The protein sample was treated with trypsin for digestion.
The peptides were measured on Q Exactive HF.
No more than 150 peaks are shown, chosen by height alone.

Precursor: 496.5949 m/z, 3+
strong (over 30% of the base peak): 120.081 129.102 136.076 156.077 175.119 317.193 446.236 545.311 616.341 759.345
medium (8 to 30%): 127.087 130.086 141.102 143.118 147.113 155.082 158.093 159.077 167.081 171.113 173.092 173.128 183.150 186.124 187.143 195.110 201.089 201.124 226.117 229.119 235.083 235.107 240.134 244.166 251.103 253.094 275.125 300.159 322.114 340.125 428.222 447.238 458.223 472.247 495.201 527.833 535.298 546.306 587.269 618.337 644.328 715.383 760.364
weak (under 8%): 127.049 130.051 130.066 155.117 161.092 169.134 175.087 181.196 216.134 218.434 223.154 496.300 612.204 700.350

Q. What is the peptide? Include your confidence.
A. ATEKDVDIAVEAAR
Confidence: 99%

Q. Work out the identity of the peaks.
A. 155.082 b2-H2O | 158.093 y1-NH3 | 173.092 b2 | 175.119 y1 | 300.159 y6-NH3++ | 317.193 y3 | 428.222 y4-H2O | 446.236 y4 | 447.238 y4 isotope | 458.223 KDVD internal | 545.311 y5 | 616.341 y6 | 644.328 b6 | 700.350 y13-NH3++ | 759.345 b7

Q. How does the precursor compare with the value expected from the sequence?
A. The m/z should be 496.5949 in theory, so the error is +0.1 ppm.

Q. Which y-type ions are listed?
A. y1, y3, y4, y5 and y6.

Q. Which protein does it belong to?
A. Aldehyde dehydrogenase (Aud_009649, A0A8E0QXA3, Aspergillus udagawae), residues 52 to 65 (not unique: other genes encoding it, 6).

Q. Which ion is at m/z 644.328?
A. m/z 644.328 is identified as b6, representing the first 6 residues (ATEKDV), charge 1+.